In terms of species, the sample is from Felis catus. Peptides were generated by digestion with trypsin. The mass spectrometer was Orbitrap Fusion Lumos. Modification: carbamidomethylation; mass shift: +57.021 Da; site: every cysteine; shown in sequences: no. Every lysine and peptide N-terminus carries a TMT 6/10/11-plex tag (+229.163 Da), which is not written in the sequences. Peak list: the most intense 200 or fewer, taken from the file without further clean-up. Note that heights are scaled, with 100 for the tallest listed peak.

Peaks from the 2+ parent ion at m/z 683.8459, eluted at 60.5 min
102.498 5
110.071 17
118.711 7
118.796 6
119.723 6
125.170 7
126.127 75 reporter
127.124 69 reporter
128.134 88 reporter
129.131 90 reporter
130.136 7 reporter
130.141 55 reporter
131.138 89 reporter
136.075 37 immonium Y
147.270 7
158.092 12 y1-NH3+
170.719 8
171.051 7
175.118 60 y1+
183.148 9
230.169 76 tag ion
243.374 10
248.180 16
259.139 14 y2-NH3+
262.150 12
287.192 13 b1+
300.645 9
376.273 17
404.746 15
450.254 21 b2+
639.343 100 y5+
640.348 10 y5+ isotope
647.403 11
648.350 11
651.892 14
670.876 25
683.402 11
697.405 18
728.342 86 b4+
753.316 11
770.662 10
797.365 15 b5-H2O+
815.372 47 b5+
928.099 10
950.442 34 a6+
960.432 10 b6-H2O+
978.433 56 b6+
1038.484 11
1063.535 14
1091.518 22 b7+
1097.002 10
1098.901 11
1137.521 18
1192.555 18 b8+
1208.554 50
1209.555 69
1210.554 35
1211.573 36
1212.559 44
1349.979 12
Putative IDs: {"GYYDSYLTR": 0.99}
PTMs: only the fixed ones
Chemical formula: C60[13C]4H92N13[15N]O19
Monoisotopic mass: 1365.6768 Da
Mass error: +0.3 ppm
Bonds covered: 7 of 8
From protein: 5-formyltetrahydrofolate cyclo-ligase (SNRNP70, A0ABI7ZH22)
Position in protein: 441-449
Species: Felis catus
Precursor neutral mass: 1365.677 Da
Order not shown by the fragments: Y3-D4